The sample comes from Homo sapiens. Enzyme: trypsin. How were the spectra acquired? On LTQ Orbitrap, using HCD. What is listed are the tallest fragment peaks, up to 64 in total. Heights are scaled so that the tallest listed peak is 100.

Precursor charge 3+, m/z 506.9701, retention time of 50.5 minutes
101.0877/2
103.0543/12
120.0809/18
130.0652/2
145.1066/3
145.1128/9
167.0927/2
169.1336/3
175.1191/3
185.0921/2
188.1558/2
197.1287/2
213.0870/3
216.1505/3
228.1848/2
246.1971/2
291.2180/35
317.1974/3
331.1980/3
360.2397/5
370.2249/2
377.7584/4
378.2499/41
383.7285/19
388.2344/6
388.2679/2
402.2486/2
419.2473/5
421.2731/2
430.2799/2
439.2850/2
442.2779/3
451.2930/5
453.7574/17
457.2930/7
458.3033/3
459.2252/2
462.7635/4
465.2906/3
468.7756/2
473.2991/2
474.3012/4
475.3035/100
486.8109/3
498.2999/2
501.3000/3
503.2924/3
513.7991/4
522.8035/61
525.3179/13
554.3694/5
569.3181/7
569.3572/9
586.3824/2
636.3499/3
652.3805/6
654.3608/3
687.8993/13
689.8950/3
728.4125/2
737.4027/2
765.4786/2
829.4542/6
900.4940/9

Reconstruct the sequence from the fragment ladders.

A neutral mass of 1517.888 Da follows from the precursor at m/z 506.9701 with charge 3+.

In the y series, reading runs from the C-terminus and begins at water plus a proton (19.018):
y1 291.2180: +272.2002 = K(+144.10)
y2 378.2499: +87.0319 = S
y3 475.3035: +97.0536 = P
y5 737.4027: +262.0992 = tentatively D + F, or M + M, order unknown
Gap from the last y ion to MH+: 781.49 = residues left unassigned

b fragments, read from the N-terminus, starting with one proton (1.007):
b1 216.1505: +215.1432 = A with the terminal +144.10
b2 317.1974: +101.0469 = T
b3 430.2799: +113.0825 = L/I
b4 586.3824: +156.1025 = R

Across the two ladders, b 586.3824 to the complement of y 737.4027: 196.12 = tentatively P + V, order unknown

Reading, N- to C-terminus: [+144.1021]-ATLR<196.12><262.0992>PSK[+144.1021] (unresolved stretches are given as masses). L is written for L/I.

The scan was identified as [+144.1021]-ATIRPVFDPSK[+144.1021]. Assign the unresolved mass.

196.12 Da is PV, whose residues add up to 196.121.
262.0992 Da is FD, whose residues add up to 262.095.
Calculated mass 1517.881 Da; observed 1517.888 Da.

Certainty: 99%
Peak annotations:
120.0809: Imm-F
169.1336: int(PV-CO)
185.0921: int(PS)
188.1558: a1
197.1287: int(PV)
213.0870: int(DP)
216.1505: b1
291.2180: y1
317.1974: b2
360.2397: y2-H2O
378.2499: y2
430.2799: b3
457.2930: y3-H2O
459.2252: int(PVFD)
465.2906: b7++
475.3035: y3
501.3000: prec-NH3+++
513.7991: b8-H2O++
522.8035: b8++
569.3572: b4-NH3
586.3824: b4
652.3805: y10++
737.4027: y5
765.4786: b6-NH3